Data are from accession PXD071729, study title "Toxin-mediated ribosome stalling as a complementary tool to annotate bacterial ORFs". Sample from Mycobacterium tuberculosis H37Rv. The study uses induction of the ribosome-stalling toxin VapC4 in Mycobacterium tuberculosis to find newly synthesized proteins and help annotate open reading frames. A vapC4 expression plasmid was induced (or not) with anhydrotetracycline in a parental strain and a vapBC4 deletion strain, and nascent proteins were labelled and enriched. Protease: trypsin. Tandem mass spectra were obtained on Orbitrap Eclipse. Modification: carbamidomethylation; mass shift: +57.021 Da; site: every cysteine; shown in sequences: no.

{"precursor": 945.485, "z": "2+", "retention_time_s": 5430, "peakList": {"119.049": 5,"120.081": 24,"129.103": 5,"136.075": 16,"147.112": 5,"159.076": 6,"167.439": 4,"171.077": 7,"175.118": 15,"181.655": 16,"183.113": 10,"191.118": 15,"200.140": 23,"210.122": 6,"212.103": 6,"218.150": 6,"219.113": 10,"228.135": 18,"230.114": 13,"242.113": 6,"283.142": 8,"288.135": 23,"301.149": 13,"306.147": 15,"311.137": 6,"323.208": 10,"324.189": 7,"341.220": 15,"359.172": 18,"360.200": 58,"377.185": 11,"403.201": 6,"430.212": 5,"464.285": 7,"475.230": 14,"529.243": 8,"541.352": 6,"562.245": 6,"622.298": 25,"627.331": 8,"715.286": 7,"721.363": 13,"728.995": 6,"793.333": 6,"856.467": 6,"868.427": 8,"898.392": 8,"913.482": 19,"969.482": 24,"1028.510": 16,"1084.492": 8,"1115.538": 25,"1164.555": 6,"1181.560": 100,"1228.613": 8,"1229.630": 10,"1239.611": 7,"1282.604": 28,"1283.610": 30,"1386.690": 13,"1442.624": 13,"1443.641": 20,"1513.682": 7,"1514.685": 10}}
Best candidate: QVLYGTLSN[Deamidated]GGTAYFVAK (0.99)
Chemical formula: C87H132N20O27 | Share of listed intensity explained: 28% | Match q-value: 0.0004 | Source protein: Carboxylic acid reductase (car, Q50631) | Organism: Mycobacterium tuberculosis | Measured neutral mass: 1888.955 Da | Order not shown by the fragments: Q1-V2, G5-T6, G11-Y14, F15-V16
Peak annotations:
F immonium: 120.081
y1-H2O: 129.103
Y immonium: 136.075
y1: 147.112
a2: 200.140
b2-H2O: 210.122
internal GTA-H2O: 212.103
y2: 218.150
b2: 228.135
internal GTA: 230.114
b3-H2O: 323.208
b3-NH3: 324.189
b3: 341.220
y4: 464.285
y8: 856.467
y9: 913.482
y10: 1028.510
y11: 1115.538
y12: 1228.613
y14: 1386.690